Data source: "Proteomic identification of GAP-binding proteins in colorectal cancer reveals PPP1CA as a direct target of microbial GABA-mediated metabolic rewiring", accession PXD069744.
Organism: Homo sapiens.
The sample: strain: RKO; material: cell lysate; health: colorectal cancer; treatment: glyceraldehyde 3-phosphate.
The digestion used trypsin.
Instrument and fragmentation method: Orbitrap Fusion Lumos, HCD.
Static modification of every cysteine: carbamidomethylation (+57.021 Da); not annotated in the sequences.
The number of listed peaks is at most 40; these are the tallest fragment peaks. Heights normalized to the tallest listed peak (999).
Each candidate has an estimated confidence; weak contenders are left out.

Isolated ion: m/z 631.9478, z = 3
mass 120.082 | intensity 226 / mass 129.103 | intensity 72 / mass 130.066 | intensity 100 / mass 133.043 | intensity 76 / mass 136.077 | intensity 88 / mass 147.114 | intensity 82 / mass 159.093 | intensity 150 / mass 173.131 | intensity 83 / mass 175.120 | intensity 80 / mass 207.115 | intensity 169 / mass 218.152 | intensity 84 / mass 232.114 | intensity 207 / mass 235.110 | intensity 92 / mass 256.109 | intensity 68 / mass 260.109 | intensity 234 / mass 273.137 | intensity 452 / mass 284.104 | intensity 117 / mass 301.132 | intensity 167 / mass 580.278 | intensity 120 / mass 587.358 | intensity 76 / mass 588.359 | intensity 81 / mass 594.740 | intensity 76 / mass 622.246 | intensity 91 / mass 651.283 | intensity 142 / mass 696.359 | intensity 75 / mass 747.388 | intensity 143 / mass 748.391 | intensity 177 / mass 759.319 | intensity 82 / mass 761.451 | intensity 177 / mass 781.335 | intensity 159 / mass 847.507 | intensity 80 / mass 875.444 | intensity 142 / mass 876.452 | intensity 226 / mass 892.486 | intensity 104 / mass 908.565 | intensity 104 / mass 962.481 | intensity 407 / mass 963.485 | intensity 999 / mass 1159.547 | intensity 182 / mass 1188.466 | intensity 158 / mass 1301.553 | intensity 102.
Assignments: imm. F 120.08, y1-H2O 129.10, imm. C(cam) 133.04, y1 147.11, a2 207.12, y2 218.15, b2 235.11, y10++ 594.74, y11++ 651.28, y6 759.32, y10 1188.47, y11 1301.55
First choice: FSVCVLGDQ[+0.9840]QHCDEAK (0.45); or FSVCVLGDQQ[+0.9840]HCDEAK (0.40)
Positional isomers that this scan does not fully resolve.
From protein: Large ribosomal subunit protein uL1 (RPL10A, P62906)
Protein positions: 63-78
Taxon: Homo sapiens
Precursor neutral mass: 1892.822 Da